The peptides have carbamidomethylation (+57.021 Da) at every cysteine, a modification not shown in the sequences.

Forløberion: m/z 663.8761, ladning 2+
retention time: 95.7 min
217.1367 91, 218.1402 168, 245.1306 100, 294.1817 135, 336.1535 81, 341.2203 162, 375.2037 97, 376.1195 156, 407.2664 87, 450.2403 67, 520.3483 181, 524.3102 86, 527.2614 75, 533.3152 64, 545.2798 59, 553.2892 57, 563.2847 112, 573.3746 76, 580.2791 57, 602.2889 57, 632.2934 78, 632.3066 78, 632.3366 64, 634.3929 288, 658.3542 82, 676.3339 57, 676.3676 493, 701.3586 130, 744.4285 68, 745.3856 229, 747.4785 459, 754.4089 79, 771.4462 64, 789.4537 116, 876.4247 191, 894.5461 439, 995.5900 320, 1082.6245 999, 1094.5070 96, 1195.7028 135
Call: MLSTFLNLIFK, 99%
PTMs: none; Chemical formula: C64H103N13O15S; Calculated mass: 1325.7417 Da; Bonds covered: 9 of 10; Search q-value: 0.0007; Order not shown by the fragments: F10-K11
Peak annotations:
  217.1367 a2
  245.1306 b2
  294.1817 y2
  336.1535 STF internal
  341.2203 LNL internal
  375.2037 FLN internal
  407.2664 y3
  520.3483 y4
  580.2791 b5
  634.3929 y5
  747.4785 y6
  894.5461 y7
  995.5900 y8
  1082.6245 y9
  1195.7028 y10

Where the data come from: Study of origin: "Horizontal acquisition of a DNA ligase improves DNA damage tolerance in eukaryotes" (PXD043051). Source species: Adineta vaga. Conditions of this sample: material: whole animal soluble protein extract. Enzyme used for proteolysis: trypsin. Measurements were performed with timsTOF Pro as the instrument.